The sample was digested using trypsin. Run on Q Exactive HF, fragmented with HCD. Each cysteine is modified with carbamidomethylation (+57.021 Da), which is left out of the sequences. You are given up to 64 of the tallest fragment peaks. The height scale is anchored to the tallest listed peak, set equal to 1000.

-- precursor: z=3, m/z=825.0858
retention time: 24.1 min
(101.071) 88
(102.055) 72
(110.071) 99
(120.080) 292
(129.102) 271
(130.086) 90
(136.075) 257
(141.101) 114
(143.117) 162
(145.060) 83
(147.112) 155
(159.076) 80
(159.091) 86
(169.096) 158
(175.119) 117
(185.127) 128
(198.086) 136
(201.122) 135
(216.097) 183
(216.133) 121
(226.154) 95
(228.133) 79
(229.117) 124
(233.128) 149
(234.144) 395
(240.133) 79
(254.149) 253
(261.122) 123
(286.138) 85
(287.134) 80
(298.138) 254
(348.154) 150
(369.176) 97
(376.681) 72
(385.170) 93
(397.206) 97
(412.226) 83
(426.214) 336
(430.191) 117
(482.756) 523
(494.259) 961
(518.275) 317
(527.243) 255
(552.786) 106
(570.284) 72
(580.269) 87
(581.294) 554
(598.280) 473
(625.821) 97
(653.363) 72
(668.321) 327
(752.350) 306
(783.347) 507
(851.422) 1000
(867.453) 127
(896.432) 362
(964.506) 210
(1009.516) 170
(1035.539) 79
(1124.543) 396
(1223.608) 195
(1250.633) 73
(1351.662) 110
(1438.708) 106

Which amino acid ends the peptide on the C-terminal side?
It is lysine (K).

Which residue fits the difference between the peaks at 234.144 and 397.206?
The gap comes to 163.062. The residue that fits is tyrosine (Y), residue mass 163.063.

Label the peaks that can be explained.
147.112 y1, 234.144 y2, 397.206 y3, 494.259 y4, 581.294 y5, 668.321 y6, 783.347 y7, 896.432 y8, 1009.516 y9, 1124.543 y10, 1223.608 y11, 1351.662 y13, 1438.708 y14, 169.096 b2, 240.133 b3, 369.176 b4, 527.243 b6, 598.280 b7, 752.350 b9, 851.422 b10, 964.506 b11, 1035.539 b12, 1250.633 b15, 129.102 y1-H2O, 130.086 y1-NH3, 216.133 y2-H2O, 580.269 b7-H2O, 141.101 a2, 570.284 a7, 145.060 int(SG), 159.076 int(SA), 185.127 int(LA), 198.086 int(ASG-H2O), 201.122 int(DL-CO), 216.097 int(ASG), 228.133 int(GAV), 229.117 int(DL), 233.128 int(PY-CO), 254.149 int(PGV), 261.122 int(PY), 286.138 int(AVD), 287.134 int(ASGA), 298.138 int(PAE), 348.154 int(SPY), 385.170 int(PAES), 102.055 imm(E), 136.075 imm(Y)

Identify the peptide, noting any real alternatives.
APAESAAPGVLASGAVDLIDSSPYSK (98%)